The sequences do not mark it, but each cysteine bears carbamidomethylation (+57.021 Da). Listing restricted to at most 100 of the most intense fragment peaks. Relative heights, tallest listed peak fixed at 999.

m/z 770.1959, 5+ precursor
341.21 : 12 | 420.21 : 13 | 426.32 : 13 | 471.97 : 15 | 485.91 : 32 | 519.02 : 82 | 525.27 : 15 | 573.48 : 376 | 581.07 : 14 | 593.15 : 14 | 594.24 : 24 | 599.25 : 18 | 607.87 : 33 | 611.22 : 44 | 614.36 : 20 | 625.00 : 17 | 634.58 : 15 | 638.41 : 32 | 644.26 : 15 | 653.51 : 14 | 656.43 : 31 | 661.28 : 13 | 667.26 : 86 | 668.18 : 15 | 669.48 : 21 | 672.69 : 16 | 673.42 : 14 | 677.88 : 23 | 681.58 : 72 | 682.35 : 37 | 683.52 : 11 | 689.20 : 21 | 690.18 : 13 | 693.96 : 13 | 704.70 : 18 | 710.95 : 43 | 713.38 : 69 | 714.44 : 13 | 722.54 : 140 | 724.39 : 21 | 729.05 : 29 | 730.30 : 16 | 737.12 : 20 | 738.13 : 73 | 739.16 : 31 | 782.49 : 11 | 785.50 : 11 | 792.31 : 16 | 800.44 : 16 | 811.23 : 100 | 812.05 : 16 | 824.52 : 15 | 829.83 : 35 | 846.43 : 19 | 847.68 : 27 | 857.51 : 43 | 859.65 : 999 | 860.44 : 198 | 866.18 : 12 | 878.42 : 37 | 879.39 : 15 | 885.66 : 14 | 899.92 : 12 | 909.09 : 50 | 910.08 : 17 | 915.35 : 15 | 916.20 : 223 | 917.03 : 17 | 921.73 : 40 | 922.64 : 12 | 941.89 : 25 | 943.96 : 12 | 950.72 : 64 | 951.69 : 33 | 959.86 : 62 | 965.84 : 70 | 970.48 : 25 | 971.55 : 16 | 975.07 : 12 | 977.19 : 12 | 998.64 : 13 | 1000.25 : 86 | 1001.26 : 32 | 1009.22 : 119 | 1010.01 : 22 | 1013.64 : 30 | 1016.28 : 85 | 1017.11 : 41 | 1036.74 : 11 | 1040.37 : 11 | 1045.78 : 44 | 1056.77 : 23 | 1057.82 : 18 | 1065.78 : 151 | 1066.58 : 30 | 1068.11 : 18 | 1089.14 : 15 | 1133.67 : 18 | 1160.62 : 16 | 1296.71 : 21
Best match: DRNDLVSGIDEFLDQVTVLPPGEWDPSIRIEPPK
Reliability: 0.99
Molecular formula: C172H268N44O56
Calculated monoisotopic mass: 3845.9476 Da
Share of listed intensity explained: 48%
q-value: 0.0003
Observed mass: 3845.943 Da
Fragment annotation:
- b9++, 485.91
- y9++, 519.02
- b11++, 607.87
- b5+, 614.36
- y11++, 669.48
- b6+, 713.38
- b6+ isotope, 714.44
- y6-NH3+, 722.54
- y14++, 811.23
- b8+, 857.51
- b15++ or y15++, 859.65
- b16++, 909.09
- y16++, 916.20
- b9+, 970.48
- b9+ isotope, 971.55
- b18-H2O++, 1000.25
- b18++, 1009.22
- y18++, 1016.28
- y19++ or b19++, 1065.78

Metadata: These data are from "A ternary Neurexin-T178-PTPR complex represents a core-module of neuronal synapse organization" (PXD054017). Species in the dataset: Mus musculus and Rattus norvegicus. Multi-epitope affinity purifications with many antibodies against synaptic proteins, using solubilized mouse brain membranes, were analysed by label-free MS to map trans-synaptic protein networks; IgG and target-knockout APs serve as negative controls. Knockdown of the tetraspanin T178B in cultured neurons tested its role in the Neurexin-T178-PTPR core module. Conditions of this sample: material: brain membrane fraction; treatment: affinity purification with anti-TAFA2; method: Orbitrap Elite, CID top10. The protein sample was treated with trypsin for digestion. Fragmented using CID. Expect fragment mass errors of up to 0.5 m/z.